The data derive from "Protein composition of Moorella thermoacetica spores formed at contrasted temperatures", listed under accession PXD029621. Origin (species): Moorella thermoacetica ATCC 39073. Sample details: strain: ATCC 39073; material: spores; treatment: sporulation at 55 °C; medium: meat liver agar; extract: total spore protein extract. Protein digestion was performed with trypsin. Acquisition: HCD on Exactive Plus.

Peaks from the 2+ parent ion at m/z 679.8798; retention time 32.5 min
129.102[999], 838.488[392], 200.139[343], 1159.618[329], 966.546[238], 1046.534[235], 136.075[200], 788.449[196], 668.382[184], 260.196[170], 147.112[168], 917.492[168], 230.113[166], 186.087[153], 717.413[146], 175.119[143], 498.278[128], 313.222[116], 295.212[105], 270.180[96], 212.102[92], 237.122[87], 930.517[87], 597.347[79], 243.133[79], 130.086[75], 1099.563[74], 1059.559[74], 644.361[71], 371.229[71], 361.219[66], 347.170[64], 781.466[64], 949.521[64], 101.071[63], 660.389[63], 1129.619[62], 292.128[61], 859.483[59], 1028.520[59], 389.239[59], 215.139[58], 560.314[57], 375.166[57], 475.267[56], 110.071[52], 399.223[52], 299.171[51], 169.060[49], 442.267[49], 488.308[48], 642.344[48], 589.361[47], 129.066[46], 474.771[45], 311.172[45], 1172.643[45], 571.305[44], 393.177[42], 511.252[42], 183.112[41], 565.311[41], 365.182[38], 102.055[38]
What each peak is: 147.112 = y1 +K | 260.196 = y2 +I | 389.239 = y3 +E | 488.308 = y4 +V | 660.389 = y6 +AT | 717.413 = y7 +G | 788.449 = y8 +A | 917.492 = y9 +E | 1046.534 = y10 +E | 1159.618 = y11 +L | 644.361 = y12^2 +K | 200.139 = b2 +AK | 313.222 = b3 +L | 442.267 = b4 +E | 571.305 = b5 +E | 642.344 = b6 +A | 1099.563 = b11 | 129.102 = y1-18 | 130.086 = y1-17 | 371.229 = y3-18 | 1028.520 = y10-18 | 183.112 = b2-17 | 295.212 = b3-18 | 102.055 = imm. E
Candidate: AKLEEAGATVEIK
Confidence: 99%
Chemical formula: C59H103N15O21 | Theoretical neutral mass: 1357.7453 Da | Backbone bonds with an ion: 11 of 12 | Precursor neutral mass: 1357.745 Da | Order not shown by the fragments: A8-T9
Apparently also in the isolation window: GATYQGLAVHSVR (2+), giving 129.066 = b2 | 175.119 = y1 | 230.113 = b3 | 361.219 = y3 | 393.177 = b4 | 498.278 = y4 | 597.347 = y5 | 668.382 = y6 | 781.466 = y7 | 838.488 = y8 | 966.546 = y9